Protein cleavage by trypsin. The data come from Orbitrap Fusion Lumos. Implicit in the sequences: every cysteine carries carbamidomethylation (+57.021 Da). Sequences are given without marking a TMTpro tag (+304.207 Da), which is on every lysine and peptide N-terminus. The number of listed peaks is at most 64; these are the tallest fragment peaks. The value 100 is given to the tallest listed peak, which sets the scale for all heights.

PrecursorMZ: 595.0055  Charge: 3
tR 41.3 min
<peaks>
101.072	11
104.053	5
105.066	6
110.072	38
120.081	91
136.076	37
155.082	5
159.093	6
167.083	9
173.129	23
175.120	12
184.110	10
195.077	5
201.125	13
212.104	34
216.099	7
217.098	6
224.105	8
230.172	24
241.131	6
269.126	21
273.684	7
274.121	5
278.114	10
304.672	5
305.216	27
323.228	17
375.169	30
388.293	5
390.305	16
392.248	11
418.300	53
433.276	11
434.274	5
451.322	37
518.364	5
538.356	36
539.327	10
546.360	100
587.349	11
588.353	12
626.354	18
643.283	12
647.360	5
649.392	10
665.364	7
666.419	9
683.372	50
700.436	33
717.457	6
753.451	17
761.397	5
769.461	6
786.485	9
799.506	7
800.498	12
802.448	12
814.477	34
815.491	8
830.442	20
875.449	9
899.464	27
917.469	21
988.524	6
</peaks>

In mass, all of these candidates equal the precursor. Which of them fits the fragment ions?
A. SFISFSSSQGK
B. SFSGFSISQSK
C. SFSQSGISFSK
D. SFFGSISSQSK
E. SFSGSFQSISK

Candidate B. The matched b and y ions number 2 for A, 9 for B, 4 for C, 6 for D and 6 for E.

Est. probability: 0.99
Explained peaks: immonium F (120.081), b4 (683.372), y1 (451.322), y2 (538.356), b6-H2O (899.464), tag ion (305.216), b6 (917.469), b5 (830.442), b3 (626.354), y4 (753.451), a5 (802.448), immonium Q (101.072), b1 (392.248), y3-NH3 (649.392), y3 (666.419), b4-H2O (665.364)